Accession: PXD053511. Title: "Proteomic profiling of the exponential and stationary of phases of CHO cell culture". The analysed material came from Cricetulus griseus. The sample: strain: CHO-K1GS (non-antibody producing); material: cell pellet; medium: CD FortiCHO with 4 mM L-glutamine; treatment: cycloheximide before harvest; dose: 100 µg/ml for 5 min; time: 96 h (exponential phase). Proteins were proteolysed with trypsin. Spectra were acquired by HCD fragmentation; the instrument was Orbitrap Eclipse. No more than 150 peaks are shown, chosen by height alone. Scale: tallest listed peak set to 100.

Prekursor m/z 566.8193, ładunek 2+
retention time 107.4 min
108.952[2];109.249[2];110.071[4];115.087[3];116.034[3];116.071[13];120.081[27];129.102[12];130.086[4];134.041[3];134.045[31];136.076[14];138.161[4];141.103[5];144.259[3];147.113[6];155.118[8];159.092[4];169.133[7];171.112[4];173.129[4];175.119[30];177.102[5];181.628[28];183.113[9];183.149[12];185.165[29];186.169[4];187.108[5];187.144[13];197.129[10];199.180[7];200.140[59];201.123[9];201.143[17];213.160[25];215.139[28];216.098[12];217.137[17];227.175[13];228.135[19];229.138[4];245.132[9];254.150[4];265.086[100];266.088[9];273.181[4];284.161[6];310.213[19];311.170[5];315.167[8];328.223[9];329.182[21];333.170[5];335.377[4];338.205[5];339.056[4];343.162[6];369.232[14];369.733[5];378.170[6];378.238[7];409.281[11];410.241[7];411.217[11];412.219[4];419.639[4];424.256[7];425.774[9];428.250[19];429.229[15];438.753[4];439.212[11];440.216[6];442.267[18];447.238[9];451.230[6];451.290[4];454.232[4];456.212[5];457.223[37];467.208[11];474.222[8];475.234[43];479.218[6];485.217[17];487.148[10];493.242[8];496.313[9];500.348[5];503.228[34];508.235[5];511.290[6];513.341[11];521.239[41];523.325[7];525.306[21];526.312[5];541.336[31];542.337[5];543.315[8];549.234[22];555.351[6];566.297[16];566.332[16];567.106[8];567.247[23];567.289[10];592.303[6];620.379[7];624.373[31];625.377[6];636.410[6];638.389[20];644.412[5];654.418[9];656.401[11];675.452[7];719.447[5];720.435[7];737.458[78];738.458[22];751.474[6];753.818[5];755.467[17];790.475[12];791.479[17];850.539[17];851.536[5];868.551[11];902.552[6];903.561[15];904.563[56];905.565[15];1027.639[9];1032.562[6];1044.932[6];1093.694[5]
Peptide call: IVSQLLTLMD
Certainty: 0.99
Competing matches: none close
Modifications: none
Formula: C50H89N11O16S
Calculated mass: 1131.6209 Da
Error: +2.7 ppm
Backbone bonds with an ion: 7 of 9
Peptide ends: one end was not made by the enzyme
Residues the ladder does not order: I1-V2, S3-Q4
Peak identities: 116.03 is y1-H2O+ | 134.05 is y1+ | 185.17 is a2+ | 186.17 is a2+ iso1 | 213.16 is b2+ | 265.09 is y2+ | 266.09 is y2+ iso1 | 310.21 is int LLT-H2O | 311.17 is int SQL-H2O | 315.17 is int VSQ | 328.22 is int LLT | 329.18 is int SQL | 378.17 is y3+ | 410.24 is b4-H2O+ | 428.25 is b4+ | 442.27 is int SQLL | 479.22 is y4+ | 513.34 is a5+ | 523.33 is b5-H2O+ | 541.34 is b5+ | 542.34 is b5+ iso1 | 592.30 is y5+ | 636.41 is b6-H2O+ | 654.42 is b6+ | 737.46 is b7-H2O+ | 738.46 is b7-H2O+ iso1 | 755.47 is b7+ | 850.54 is b8-H2O+ | 851.54 is b8-H2O+ iso1 | 868.55 is b8+